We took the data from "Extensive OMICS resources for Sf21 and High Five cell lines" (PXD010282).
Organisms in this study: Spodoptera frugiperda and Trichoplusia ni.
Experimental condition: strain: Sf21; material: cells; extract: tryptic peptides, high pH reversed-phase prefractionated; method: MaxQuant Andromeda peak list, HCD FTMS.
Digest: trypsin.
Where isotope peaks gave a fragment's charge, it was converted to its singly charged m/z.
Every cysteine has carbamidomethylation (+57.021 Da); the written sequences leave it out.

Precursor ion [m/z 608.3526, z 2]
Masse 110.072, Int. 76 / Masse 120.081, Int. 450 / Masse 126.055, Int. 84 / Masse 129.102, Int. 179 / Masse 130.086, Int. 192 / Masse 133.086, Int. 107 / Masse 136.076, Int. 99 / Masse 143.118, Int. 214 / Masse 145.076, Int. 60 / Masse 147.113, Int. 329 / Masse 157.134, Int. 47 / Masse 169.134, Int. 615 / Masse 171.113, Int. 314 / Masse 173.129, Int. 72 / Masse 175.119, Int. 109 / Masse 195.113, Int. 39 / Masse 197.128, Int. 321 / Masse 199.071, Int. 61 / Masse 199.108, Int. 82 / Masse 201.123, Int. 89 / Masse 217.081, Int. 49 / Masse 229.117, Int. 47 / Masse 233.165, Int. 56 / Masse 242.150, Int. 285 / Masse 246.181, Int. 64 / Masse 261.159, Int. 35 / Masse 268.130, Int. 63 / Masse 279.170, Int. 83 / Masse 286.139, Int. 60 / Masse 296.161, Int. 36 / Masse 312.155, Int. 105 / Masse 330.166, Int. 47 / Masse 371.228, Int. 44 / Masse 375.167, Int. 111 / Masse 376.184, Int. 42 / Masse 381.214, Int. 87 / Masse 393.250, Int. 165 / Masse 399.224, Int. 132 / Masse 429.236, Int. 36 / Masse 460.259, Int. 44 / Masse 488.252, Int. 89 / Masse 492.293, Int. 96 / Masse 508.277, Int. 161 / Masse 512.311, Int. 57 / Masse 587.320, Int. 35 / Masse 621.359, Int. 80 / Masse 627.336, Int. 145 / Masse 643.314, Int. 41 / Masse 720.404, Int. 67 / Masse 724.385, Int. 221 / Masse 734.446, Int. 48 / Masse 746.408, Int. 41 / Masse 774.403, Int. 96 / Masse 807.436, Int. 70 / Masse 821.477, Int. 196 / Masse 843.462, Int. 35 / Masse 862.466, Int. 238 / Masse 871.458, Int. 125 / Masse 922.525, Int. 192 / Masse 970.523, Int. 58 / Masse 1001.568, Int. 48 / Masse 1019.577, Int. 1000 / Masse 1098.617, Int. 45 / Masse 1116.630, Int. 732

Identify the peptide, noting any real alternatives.
VPPTSLIDFVK
Confidence: 99%

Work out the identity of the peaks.
1019.58 -> y9, 1116.63 -> y10, 169.13 -> a2, 120.08 -> immonium F, 147.11 -> y1, 197.13 -> b2, 171.11 -> internal-PT-CO, 821.48 -> y7, 922.53 -> y8, 130.09 -> y1-NH3, 129.10 -> y1-H2O, 393.25 -> y3, 508.28 -> y4, 627.34 -> internal-PTSLID, 399.22 -> internal-PTSL, 201.12 -> internal-SL, 199.11 -> internal-PT, 621.36 -> y5, 173.13 -> internal-SL-CO, 246.18 -> y2, 268.13 -> internal-PTS-H2O, 286.14 -> internal-PTS, 970.52 -> b9, 512.31 -> internal-PTSLI, 1001.57 -> y9-H2O, 734.45 -> y6, 229.12 -> internal-ID, 1098.62 -> y10-H2O, 195.11 -> internal-PP, 296.16 -> internal-PPT, 429.24 -> internal-SLID

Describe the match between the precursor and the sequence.
The computed m/z is 608.3528; the error is therefore -0.4 ppm.

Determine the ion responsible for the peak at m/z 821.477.
The ion y7 gives the peak at m/z 821.477; it corresponds to the last 7 residues (SLIDFVK), charge 1+.

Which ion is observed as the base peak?
mz=1019.577; ion=y9; description=the last 9 residues (PTSLIDFVK), charge 1+

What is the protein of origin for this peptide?
Regulator of telomere elongation helicase 1 homolog (LOC118267015, A0A9R0D165, Spodoptera frugiperda), residues 896 to 906; the same sequence is also encoded elsewhere (other genes: 1).